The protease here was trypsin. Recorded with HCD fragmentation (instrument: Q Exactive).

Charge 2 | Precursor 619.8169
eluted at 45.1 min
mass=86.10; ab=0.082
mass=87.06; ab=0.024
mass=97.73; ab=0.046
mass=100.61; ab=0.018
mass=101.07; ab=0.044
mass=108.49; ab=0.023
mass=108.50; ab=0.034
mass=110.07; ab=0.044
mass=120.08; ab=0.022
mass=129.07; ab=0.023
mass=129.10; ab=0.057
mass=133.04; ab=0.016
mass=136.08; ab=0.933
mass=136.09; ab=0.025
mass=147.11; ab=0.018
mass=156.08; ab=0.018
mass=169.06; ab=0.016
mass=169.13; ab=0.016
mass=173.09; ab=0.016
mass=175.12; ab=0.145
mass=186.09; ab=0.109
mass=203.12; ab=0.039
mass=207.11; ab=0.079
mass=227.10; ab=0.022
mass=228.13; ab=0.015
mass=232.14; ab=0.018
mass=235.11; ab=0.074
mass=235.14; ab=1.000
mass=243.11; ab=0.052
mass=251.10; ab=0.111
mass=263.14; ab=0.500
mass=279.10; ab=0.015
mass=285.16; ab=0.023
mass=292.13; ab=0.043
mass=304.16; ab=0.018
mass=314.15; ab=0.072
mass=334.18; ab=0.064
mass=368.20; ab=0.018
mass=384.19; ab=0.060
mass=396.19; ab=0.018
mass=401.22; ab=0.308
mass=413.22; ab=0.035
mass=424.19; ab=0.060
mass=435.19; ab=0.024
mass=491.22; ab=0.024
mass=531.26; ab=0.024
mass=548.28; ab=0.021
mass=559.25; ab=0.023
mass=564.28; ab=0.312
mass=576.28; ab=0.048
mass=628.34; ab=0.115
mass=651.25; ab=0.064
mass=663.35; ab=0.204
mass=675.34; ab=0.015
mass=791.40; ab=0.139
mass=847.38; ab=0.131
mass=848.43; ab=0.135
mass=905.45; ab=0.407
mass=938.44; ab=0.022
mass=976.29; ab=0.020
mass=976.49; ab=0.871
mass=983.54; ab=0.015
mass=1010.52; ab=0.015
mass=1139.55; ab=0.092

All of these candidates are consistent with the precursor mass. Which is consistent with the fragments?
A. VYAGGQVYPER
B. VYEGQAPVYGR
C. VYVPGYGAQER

A
b and y ions with a match: 14 for A, 5 for B and 5 for C.

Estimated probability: 99%
Labelled peaks:
| m/z | ion |
|---|---|
| 175.12 | y1 |
| 304.16 | y2 |
| 401.22 | y3 |
| 564.28 | y4 |
| 663.35 | y5 |
| 791.40 | y6 |
| 848.43 | y7 |
| 905.45 | y8 |
| 976.49 | y9 |
| 1139.55 | y10 |
| 263.14 | b2 |
| 334.18 | b3 |
| 576.28 | b6 |
| 675.34 | b7 |
| 384.19 | y3-NH3 |
| 559.25 | b6-NH3 |
| 235.14 | a2 |
| 548.28 | a6 |
| 129.07 | internal-AG |
| 186.09 | internal-GQ |
| 227.10 | internal-PE |
| 228.13 | internal-QV |
| 243.11 | internal-GGQ |
| 285.16 | internal-GQV |
| 292.13 | internal-YAG |
| 314.15 | internal-AGGQ |
| 101.07 | Q immonium |
| 136.08 | Y immonium |